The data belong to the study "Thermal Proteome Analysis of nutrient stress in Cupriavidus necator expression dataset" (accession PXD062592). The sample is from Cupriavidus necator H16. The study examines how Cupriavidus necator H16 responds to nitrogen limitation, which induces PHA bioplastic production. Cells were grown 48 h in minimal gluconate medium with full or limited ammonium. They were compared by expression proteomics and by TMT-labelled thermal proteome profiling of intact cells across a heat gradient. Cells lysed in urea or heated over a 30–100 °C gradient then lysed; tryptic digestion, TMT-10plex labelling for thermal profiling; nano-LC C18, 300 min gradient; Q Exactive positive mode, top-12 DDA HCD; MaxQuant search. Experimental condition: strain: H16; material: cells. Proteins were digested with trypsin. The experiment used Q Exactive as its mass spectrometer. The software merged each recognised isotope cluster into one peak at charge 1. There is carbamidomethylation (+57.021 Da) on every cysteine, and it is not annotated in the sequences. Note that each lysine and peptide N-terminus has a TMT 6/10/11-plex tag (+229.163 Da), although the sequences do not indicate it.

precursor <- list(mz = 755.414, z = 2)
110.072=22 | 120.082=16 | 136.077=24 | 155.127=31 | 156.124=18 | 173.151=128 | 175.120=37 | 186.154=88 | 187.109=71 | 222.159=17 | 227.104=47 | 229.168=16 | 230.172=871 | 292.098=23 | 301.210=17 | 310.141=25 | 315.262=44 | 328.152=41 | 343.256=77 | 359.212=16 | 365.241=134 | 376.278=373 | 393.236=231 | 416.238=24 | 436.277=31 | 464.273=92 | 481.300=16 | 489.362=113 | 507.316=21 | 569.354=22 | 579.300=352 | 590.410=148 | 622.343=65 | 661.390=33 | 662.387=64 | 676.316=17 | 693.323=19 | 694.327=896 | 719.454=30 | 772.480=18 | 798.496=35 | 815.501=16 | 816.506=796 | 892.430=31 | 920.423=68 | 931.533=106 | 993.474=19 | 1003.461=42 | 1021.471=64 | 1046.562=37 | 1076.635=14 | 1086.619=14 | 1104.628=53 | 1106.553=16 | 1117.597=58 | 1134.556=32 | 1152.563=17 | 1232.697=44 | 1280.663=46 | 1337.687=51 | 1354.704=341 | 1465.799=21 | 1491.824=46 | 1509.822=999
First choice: YADDPETIK (0.99)
Modified residues: only the fixed ones
Calculated mass: 1508.8128 Da
Matched intensity: 78%
Backbone bonds with an ion: 8 of 8
Protein: Intracellular poly(3-hydroxybutyrate) depolymerase (phaZ1, Q0KCI0)
Location: 95-103
Precursor neutral mass: 1508.813 Da
Explained peaks: imm(Y) (136.08); internal-PE (227.10); tag ion (230.17); internal-PET-H2O (310.14); internal-PET (328.15); a_1 (365.24); y_1 (376.28); b_1 (393.24); a_2 (436.28); b_2 (464.27); y_2 (489.36); b_3 (579.30); y_3 (590.41); b_4-H2O (676.32); b_4 (694.33); y_4 (719.45); y_5-H2O (798.50); y_5 (816.51); a_6 (892.43); b_6 (920.42); y_6 (931.53); a_7 (993.47); b_7-H2O (1003.46); b_7 (1021.47); y_7 (1046.56); y_8 (1117.60); b_8 (1134.56); p (1509.82)